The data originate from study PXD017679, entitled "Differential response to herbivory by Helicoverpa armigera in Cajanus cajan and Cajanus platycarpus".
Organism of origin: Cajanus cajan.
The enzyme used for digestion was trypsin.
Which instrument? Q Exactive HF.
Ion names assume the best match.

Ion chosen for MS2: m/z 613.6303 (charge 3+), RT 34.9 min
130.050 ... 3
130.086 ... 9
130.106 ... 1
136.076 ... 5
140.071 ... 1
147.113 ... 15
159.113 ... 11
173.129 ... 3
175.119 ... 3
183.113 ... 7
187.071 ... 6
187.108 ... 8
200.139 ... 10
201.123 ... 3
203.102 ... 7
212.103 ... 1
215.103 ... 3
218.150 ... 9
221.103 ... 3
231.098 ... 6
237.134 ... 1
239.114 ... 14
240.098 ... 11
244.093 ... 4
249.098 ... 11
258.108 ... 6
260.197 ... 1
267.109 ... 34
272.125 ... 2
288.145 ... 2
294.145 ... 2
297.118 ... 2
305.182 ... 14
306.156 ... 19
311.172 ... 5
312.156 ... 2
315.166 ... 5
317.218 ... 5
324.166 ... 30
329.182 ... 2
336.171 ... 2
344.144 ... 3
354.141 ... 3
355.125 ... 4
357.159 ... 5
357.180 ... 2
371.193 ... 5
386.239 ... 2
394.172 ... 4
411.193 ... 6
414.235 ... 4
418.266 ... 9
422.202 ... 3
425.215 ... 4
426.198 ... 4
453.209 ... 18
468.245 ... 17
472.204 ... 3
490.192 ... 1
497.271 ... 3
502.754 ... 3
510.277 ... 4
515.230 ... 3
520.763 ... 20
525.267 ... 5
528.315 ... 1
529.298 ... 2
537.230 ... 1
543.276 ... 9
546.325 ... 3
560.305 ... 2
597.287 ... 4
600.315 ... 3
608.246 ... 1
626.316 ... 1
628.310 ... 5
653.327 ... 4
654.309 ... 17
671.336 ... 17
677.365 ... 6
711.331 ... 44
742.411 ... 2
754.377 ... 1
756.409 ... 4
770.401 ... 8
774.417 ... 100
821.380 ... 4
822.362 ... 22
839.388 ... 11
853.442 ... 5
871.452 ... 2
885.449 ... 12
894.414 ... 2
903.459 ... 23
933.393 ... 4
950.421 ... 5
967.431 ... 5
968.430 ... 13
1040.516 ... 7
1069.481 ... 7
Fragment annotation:
ion	m/z
y1-NH3	130.09
Y immonium	136.08
y1	147.11
b2-NH3	183.11
b2	200.14
y2-NH3	201.12
y2	218.15
internal-GGE	244.09
y3	305.18
internal-QVT-H2O	311.17
b3	315.17
internal-QVT	329.18
b6++	336.17
internal-DVE	344.14
a4	386.24
y8-H2O++	411.19
b4	414.24
y4	468.25
internal-DVEQ	472.20
b5-H2O	525.27
b5	543.28
y5	597.29
b6-H2O	653.33
y6	654.31
b6	671.34
y7	711.33
a7	742.41
b7	770.40
y8-H2O	821.38
y8-NH3	822.36
y8	839.39
b8-H2O	853.44
b8	871.45
y9-H2O	950.42
y9	968.43
y10	1069.48
Peptide call: AKDVEQVTEQGGEYSAK
How sure: 0.99
Molecular formula: C77H123N21O31
Precursor mass error: -0.2 ppm
Share of listed intensity explained: 39%
Species: Cajanus cajan
Neutral mass: 1837.869 Da
Residues the ladder does not order: A1-K2